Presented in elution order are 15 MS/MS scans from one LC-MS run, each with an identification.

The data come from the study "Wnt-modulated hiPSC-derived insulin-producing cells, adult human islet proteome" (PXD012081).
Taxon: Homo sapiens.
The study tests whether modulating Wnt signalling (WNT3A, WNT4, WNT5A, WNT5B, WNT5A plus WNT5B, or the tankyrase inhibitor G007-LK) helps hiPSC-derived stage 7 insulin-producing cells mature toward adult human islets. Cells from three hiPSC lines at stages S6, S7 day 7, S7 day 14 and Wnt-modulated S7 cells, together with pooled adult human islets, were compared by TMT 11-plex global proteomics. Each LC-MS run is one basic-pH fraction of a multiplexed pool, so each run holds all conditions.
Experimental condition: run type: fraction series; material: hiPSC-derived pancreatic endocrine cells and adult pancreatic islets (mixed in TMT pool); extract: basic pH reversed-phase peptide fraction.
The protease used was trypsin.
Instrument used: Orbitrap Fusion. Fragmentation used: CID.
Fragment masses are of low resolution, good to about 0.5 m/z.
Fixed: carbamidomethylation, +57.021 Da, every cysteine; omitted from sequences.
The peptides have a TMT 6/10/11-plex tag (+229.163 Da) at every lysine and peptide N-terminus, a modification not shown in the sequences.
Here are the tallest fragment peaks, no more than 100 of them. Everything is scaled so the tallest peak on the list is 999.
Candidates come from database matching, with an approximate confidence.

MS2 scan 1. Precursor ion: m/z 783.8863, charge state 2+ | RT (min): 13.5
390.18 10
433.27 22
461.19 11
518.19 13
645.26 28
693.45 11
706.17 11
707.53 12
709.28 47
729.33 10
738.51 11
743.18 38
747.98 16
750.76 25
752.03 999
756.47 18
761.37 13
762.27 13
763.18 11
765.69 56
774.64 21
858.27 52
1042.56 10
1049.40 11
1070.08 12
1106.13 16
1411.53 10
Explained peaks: b6 (858.27) | y4 (709.28) | b5 (743.18) | y2 (433.27) | prec-H2O²⁺ (774.64) | b3 (518.19) | b2 (461.19)
Leading candidate: CAGPQDM(ox)EGK, highly likely

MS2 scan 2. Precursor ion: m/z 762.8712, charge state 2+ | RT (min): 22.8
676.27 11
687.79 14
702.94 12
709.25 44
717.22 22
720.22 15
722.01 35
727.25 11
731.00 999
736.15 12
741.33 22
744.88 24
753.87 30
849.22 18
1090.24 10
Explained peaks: prec-H2O²⁺ (753.87) | b5 (849.22)
Leading candidate: CSNEEVAAM(ox)IR, highly likely

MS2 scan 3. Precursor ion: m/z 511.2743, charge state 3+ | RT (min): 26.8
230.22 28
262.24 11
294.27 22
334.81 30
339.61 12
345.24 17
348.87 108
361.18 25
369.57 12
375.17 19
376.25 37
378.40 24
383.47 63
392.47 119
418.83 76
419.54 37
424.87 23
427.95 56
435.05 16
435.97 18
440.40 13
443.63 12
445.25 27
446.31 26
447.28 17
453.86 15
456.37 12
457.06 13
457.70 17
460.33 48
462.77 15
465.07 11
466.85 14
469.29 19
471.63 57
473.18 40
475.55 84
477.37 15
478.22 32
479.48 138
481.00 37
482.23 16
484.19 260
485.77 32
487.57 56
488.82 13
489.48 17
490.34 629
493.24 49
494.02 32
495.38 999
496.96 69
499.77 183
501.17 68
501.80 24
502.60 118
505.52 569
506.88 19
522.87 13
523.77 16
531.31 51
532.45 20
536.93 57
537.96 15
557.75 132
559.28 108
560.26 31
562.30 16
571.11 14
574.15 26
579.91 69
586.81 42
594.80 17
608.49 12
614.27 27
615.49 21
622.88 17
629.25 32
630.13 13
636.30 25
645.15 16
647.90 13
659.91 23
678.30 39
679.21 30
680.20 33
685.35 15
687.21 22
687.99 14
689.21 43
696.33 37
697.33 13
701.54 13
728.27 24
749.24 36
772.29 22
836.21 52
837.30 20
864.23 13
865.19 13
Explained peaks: prec-H2O³⁺ (505.52) | b5²⁺ (392.47) | b3 (559.28) | b4²⁺ (348.87) | y4 (460.33) | b4 (696.33) | b3+i (560.26) | y3 (361.18) | b4+i (697.33)
Leading candidate: DTLHSAM(ox)AVVSR, almost certain

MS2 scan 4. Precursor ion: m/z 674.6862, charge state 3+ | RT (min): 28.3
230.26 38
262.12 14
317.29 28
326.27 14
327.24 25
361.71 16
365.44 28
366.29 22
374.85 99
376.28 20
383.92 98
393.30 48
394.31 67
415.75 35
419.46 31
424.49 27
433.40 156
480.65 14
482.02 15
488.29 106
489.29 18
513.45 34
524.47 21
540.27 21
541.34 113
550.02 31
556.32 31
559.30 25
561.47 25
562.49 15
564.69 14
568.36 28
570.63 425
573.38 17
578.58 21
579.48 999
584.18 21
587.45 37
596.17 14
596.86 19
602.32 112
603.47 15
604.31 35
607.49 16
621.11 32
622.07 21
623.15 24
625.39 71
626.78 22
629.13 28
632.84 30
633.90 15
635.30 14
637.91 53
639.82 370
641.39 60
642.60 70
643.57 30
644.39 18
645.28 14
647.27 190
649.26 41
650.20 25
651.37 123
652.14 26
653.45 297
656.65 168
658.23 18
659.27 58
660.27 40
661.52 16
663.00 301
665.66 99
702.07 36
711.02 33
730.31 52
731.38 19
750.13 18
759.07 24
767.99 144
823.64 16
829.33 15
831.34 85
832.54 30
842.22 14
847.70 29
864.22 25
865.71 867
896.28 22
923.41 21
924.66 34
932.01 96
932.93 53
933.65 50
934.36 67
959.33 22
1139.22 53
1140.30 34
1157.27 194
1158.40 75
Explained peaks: y10²⁺ (579.48) | b7 (865.71) | b11²⁺ (647.27) | b7²⁺ (433.40) | b13²⁺ (767.99) | b5-H2O (651.37) | y5 (602.32) | y4 (488.29) | y7 (831.34) | y6 (730.31) | b4 (568.36) | y8 (959.33) | y6+i (731.38) | y4+i (489.29) | y5+i (603.47)
Leading candidate: GPPSTPVPTQTQNPESR, almost certain

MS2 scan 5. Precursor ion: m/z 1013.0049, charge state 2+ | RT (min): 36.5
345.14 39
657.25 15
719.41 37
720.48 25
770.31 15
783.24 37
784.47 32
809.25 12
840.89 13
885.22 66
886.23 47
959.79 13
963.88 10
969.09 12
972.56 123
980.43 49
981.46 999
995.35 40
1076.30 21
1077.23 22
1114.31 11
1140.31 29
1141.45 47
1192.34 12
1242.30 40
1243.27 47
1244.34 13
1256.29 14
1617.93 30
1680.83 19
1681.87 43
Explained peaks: b7-H2O (981.46) | b6 (885.22) | b6+i (886.23) | b9 (1242.30) | b1 (345.14) | y4 (783.24) | y7 (1140.31) | b4 (657.25) | b5 (770.31)
Leading candidate: DPSQIDNNEPYM(ox)K, highly likely

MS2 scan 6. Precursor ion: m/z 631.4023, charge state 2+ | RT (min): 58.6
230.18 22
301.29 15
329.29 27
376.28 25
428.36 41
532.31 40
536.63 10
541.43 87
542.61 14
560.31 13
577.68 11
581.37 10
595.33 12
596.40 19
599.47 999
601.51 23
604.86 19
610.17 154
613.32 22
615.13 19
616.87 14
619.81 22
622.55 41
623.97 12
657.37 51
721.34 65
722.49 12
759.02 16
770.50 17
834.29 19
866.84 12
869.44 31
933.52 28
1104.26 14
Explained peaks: b3 (541.43) | y4 (721.34) | prec-H2O²⁺ (622.55) | b2 (428.36) | y6 (933.52) | b1 (329.29) | y1 (376.28) | a1 (301.29) | b3+i (542.61) | y4+i (722.49)
Leading candidate: VVLPM(ox)TK, highly likely

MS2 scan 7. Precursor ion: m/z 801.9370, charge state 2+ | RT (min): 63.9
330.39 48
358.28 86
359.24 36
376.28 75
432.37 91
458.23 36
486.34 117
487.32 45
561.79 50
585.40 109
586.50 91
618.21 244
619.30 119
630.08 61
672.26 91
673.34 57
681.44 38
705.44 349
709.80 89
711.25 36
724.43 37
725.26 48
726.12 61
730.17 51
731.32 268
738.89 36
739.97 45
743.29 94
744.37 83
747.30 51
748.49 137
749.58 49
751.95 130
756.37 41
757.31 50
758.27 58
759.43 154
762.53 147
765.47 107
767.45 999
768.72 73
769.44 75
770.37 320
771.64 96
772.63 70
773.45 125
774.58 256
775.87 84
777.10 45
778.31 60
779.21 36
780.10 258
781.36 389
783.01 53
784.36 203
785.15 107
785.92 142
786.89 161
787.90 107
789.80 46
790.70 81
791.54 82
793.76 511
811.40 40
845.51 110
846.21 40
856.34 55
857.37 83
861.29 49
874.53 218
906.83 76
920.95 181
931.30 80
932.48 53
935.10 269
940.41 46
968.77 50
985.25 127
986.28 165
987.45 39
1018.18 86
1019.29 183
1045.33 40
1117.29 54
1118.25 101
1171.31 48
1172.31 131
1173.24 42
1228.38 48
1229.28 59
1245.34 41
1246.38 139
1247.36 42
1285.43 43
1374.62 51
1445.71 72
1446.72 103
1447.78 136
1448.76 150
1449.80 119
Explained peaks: prec-NH3²⁺ (793.76) | y6 (618.21) | y6+i (619.30) | b2 (486.34) | b3 (585.40) | b5 (743.29) | y4 (432.37) | b4 (672.26) | b1 (358.28) | y9 (931.30) | b6 (856.34) | y9+i (932.48) | y7 (747.30) | b2+i (487.32) | a2 (458.23)
Leading candidate: QQVSALEGELSGR, almost certain

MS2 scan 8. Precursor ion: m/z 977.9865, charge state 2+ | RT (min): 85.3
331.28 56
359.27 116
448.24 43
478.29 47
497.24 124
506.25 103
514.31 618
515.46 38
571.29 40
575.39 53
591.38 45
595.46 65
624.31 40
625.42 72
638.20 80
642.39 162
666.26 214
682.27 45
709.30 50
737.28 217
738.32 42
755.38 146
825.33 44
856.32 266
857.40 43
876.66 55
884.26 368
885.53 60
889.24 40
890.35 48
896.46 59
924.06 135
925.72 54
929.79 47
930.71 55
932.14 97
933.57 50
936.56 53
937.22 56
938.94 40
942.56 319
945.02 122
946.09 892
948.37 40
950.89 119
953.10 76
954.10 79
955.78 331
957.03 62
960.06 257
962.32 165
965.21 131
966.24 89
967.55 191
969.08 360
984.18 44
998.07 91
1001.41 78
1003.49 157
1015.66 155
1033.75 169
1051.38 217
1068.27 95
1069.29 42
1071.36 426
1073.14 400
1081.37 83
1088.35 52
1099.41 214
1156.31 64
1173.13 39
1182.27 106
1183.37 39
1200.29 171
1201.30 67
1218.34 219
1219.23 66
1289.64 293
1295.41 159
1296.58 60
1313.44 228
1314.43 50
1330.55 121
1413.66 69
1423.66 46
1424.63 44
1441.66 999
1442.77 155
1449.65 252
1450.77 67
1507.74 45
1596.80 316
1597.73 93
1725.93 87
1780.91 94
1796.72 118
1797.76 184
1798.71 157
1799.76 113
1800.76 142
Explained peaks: b10 (1441.66) | y4 (514.31) | y9 (1071.36) | b5 (884.26) | prec-H2O²⁺ (969.08) | y13 (1596.80) | y11 (1289.64) | y7 or a5 (856.32) | y12 (1449.65) | b9 (1313.44) | y10 (1218.34) | b4 (737.28) | b7 (1099.41) | b3 (666.26) | b8 (1200.29) | y5 (642.39) | b9-H2O (1295.41) | b10+i (1442.77) | y6 (755.38) | y4-NH3 (497.24) | b1 (359.27) | b2 (506.25) | b13 (1780.91) | y13+i (1597.73) | b7-H2O (1081.37) | a3 (638.20) | a10 (1413.66) | b8+i (1201.30) | y12+i (1450.77) | y10+i (1219.23) | a1 (331.28) | b9+i (1314.43) | a4 (709.30) | a2 (478.29) | b10-H2O (1423.66) | y5-H2O (624.31) | y4+i (515.46)
Leading candidate: EFCAFSQTLQPQNR, almost certain

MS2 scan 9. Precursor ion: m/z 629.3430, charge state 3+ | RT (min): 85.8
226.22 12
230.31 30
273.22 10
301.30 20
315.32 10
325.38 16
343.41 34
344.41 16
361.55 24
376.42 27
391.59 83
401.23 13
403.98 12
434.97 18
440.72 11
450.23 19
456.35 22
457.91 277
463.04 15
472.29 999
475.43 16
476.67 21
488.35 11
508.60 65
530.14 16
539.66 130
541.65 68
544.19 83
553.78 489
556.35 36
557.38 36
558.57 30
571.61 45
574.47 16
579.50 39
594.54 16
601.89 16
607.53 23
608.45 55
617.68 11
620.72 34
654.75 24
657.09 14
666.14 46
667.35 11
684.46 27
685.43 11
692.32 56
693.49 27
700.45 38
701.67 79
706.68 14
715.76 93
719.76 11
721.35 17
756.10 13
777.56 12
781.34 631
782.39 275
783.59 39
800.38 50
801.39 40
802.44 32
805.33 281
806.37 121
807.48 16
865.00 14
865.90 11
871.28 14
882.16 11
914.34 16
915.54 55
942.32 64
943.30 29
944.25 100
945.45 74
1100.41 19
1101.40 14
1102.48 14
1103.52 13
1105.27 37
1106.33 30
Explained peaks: y8 (781.34) | b7²⁺ (553.78) | b5 (805.33) | y8+i (782.39) | b5+i (806.37) | y9 (944.25) | b10²⁺ (715.76) | b7-H2O²⁺ (544.19) | y8²⁺ (391.59) | y9+i (945.45) | b6 (942.32) | b4 (692.32) | y6 (556.35) | b6+i (943.30) | b4+i (693.49) | y7 (684.46) | y7+i (685.43)
Leading candidate: YGELLHYPQVPGGAR, almost certain

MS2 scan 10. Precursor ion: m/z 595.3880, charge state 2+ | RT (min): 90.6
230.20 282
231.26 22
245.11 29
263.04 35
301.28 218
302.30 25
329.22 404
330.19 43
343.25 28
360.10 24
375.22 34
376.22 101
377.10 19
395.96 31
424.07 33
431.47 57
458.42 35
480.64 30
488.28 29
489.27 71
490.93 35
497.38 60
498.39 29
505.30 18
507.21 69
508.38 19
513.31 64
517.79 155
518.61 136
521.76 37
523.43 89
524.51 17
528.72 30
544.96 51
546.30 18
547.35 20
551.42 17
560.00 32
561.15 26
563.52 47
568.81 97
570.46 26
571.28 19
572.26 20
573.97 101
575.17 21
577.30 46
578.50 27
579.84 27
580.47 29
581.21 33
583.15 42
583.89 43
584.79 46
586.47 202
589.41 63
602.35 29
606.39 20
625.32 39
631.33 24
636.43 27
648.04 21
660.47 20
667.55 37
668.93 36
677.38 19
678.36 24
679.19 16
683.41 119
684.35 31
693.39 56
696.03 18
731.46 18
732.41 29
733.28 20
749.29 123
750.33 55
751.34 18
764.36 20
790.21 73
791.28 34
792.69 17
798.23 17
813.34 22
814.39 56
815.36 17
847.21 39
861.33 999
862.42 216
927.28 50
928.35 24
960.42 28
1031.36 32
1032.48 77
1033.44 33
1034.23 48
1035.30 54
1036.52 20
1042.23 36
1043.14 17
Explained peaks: y6 (861.33) | b1 (329.22) | a1 (301.28) | y6+i (862.42) | prec-H2O²⁺ (586.47) | y1 (376.22) | y2 (523.43) | b3 (497.38) | y4 (693.39) | b6 (814.39) | y3 (636.43) | y1+i (377.10) | b6+i (815.36) | y2+i (524.51)
Leading candidate: VPAGIFK, highly likely

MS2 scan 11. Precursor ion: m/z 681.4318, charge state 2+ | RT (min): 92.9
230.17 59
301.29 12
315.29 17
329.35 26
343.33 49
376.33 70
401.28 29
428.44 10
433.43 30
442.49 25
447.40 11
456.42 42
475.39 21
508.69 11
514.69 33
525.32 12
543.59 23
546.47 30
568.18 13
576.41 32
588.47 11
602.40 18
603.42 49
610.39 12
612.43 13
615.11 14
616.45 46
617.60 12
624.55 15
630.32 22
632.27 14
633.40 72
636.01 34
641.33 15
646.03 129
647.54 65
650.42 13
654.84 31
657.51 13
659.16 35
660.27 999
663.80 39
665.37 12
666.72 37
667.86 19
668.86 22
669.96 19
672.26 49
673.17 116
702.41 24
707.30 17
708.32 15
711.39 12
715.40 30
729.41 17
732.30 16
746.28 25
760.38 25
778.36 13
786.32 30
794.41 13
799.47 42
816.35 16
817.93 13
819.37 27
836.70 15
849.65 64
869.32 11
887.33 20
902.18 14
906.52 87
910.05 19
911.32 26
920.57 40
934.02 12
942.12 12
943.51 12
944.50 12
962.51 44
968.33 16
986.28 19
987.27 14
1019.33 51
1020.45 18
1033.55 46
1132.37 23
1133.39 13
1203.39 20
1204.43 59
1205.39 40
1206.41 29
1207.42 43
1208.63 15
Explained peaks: y6 (906.52) | y1 (376.33) | y4 (647.54) | b1 (343.33) | b3 (616.45) | b2 (456.42) | y3 (576.41) | b4 (715.40) | y2 (475.39) | b3+i (617.60)
Leading candidate: LICVATVK, almost certain

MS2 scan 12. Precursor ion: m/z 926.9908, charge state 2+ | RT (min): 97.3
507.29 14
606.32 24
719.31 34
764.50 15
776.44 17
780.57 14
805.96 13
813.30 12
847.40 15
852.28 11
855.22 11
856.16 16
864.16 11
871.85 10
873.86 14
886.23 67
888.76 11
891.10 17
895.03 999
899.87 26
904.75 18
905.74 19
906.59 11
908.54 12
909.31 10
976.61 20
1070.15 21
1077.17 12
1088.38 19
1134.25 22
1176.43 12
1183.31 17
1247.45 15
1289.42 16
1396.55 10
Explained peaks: b4 (719.31) | b3 (606.32) | y10 (1134.25)
Leading candidate: YNVLGAETVLNQM(ox)R, highly likely

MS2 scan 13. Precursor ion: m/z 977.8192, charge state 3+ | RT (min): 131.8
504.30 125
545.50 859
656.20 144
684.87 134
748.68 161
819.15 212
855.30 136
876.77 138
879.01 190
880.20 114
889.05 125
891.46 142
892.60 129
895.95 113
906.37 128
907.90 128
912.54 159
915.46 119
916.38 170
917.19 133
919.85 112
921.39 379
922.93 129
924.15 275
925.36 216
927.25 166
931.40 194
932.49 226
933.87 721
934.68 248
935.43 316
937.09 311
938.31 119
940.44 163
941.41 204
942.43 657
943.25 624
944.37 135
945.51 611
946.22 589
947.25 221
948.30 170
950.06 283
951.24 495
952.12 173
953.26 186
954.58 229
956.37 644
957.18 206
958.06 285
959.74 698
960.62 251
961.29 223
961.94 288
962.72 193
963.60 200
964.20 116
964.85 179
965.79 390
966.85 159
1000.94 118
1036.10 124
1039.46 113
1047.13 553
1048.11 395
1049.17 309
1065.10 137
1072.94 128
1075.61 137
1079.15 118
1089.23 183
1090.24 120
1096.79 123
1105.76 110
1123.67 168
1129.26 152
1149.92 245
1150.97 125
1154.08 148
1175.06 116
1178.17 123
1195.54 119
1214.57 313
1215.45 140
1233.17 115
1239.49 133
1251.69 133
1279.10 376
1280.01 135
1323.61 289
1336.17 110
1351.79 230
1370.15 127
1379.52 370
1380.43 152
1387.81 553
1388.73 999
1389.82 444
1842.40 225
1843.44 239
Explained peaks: y7²⁺ (545.50) | b18²⁺ (1279.10) | b20²⁺ (1379.52) | b17²⁺ (1214.57) | y20²⁺ (1323.61) | b7 (932.49) | y12²⁺ (879.01) | b5 (656.20) | y18²⁺ (1239.49) | y4 (504.30) | y17²⁺ (1195.54) | b7-NH3 (915.46) | y14²⁺ (1000.94)
Leading candidate: GPASNYLDQMEEYDKVEEISR, almost certain

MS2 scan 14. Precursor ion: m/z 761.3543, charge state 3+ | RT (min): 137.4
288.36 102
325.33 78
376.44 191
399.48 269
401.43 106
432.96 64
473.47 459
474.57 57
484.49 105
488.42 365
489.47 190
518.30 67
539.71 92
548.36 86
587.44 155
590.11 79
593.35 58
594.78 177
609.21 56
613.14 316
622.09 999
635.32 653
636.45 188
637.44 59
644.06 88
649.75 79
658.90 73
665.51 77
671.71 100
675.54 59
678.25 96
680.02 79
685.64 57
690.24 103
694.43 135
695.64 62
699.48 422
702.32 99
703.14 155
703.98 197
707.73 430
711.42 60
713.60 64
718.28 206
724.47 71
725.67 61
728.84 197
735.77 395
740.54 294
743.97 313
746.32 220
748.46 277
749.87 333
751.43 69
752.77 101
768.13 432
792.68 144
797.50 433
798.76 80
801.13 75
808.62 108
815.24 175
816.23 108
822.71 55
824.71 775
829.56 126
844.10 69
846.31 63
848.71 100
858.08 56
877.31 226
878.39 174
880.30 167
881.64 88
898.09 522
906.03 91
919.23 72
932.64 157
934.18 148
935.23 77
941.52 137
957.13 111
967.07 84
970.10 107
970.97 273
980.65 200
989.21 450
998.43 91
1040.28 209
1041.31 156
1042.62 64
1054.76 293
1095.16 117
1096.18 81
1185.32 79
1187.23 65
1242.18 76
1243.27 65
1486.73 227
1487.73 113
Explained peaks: b8²⁺ (622.09) | b11²⁺ (824.71) | y5 (635.32) | b12²⁺ (898.09) | b14-H2O²⁺ (989.21) | b10²⁺ (768.13) | y4 (488.42) | b15²⁺ (1054.76) | y6 (748.46) | y7 (877.31) | y5+i (636.45) | y9²⁺ (594.78) | b11-H2O²⁺ (815.24) | b5 (880.30) | b9²⁺ (703.14) | b13²⁺ (941.52) | b9-H2O²⁺ (694.43) | y3 (401.43) | y2 (288.36) | y11²⁺ (702.32) | b3 (678.25) | b2 (518.30)
Leading candidate: CQCSDSQM(ox)YEIFSIIR, highly likely

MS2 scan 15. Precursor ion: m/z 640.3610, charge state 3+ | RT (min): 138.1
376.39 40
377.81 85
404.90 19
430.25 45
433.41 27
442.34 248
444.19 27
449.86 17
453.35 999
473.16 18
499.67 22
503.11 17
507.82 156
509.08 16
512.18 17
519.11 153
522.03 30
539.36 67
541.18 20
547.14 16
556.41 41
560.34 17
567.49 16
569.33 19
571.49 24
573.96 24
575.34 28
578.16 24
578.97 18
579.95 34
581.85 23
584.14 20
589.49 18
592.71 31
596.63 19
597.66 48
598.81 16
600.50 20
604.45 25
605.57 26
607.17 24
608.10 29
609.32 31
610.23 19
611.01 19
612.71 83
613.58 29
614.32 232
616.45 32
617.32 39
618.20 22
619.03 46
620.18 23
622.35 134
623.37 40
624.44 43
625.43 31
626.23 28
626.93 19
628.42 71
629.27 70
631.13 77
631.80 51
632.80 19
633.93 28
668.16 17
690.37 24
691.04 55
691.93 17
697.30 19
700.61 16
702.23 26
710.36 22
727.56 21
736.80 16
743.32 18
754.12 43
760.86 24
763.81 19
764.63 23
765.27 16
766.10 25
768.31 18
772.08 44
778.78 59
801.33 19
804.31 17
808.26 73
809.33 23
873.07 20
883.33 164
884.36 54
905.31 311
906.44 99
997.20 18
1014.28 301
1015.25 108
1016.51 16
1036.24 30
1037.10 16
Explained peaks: y9²⁺ (453.35) | y9 (905.31) | b7 (1014.28) | b6²⁺ (442.34) | b6 (883.33) | b7²⁺ (507.82) | y10²⁺ (519.11) | y6-H2O (622.35) | b7+i (1015.25) | y9+i (906.44) | b5²⁺ (377.81) | y8 (808.26) | b6+i (884.36) | b2 (430.25) | y6-H2O+i (623.37) | y8+i (809.33)
Leading candidate: SIPNLEMPPATGPLPR, highly likely